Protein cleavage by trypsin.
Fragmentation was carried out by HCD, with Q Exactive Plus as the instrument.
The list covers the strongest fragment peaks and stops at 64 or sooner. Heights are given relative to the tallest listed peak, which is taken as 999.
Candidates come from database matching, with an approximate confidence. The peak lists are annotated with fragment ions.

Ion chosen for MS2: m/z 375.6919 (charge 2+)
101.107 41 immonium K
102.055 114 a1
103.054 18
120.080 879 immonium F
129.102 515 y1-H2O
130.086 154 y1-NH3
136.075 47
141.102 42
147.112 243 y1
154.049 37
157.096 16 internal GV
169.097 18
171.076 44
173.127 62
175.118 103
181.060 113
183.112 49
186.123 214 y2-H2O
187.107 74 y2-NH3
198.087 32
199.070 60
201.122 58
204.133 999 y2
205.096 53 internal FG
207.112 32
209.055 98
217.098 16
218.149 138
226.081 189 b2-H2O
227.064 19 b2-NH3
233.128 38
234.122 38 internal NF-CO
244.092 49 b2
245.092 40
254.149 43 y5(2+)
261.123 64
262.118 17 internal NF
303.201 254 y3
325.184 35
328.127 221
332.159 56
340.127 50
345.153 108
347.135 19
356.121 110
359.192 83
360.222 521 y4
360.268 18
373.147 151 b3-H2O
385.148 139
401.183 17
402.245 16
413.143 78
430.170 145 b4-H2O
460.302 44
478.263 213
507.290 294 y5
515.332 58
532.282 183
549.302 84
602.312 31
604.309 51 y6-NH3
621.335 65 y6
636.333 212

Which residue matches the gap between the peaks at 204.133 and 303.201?
The residue matching the gap of 99.068 is valine (V), residue mass 99.068.

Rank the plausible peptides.
ENFGVGK
Match probability: 0.99

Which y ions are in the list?
y1, y2, y3, y4, y5 and y6.

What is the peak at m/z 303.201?
Identity of m/z 303.201: y3 - the last 3 residues (VGK), charge 1+.

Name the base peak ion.
m/z 204.133 = y2; the last 2 residues (GK), charge 1+.